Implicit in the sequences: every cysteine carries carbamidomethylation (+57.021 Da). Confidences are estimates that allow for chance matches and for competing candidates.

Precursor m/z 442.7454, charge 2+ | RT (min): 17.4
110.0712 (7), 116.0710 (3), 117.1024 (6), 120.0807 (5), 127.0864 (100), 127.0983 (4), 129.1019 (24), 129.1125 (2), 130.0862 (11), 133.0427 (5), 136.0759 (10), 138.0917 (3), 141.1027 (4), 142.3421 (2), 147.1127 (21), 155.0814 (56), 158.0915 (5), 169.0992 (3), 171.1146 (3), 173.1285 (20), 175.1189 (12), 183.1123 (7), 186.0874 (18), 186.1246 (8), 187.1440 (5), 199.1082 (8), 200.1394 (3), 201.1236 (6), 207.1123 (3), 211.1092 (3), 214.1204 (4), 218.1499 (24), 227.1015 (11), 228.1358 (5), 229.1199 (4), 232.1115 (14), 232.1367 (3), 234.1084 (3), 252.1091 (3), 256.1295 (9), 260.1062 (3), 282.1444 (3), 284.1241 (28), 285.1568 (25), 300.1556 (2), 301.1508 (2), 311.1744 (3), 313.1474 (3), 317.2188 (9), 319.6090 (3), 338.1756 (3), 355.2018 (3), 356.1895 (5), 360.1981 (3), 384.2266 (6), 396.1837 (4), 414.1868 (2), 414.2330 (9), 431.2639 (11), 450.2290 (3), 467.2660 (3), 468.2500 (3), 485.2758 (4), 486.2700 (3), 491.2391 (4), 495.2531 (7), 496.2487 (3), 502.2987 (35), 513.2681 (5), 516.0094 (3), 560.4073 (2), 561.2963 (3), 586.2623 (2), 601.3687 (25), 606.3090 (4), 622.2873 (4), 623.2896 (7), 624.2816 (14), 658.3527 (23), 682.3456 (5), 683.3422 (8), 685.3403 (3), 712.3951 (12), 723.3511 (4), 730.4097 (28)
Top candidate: GPEVANVAK
Certainty: 0.99
Runners-up: none close
Mods: none
Chemical formula: C38H65N11O13
Theoretical neutral mass: 883.4763 Da
Explained intensity: 65%
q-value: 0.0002
Cleavage: one end was not made by the enzyme
Order not fixed by the main ion series: none
Identified fragments: 127.0864: a(2), 155.0814: b(2), 502.2987: y(5), 284.1241: b(3), 730.4097: y(7), 601.3687: y(6), 285.1568: internal VAN, 218.1499: y(2), 129.1019: y(1)-H2O, 147.1127: y(1), 186.0874: internal AN, 712.3951: y(7)-H2O, 431.2639: y(4), 227.1015: internal PE, 130.0862: y(1)-NH3, 317.2188: y(3), 414.2330: y(8)²⁺, 256.1295: a(3), 199.1082: internal PE-CO, 186.1246: internal NV-CO, 384.2266: internal VANV, 201.1236: y(2)-NH3, 158.0915: internal AN-CO, 485.2758: y(5)-NH3, 229.1199: internal EV, 214.1204: internal NV, 211.1092: internal EV-H2O, 171.1146: internal VA, 200.1394: y(2)-H2O, 282.1444: internal EVA-H2O, 300.1556: internal EVA

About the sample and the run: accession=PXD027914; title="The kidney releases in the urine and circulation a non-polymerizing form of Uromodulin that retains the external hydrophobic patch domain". Source species: Homo sapiens. Sample conditions: material: urine; method: Orbitrap Exploris 480, FAIMS 3 compensation voltages, 180 min gradient. The enzyme used for digestion was trypsin. Spectra were acquired by HCD fragmentation.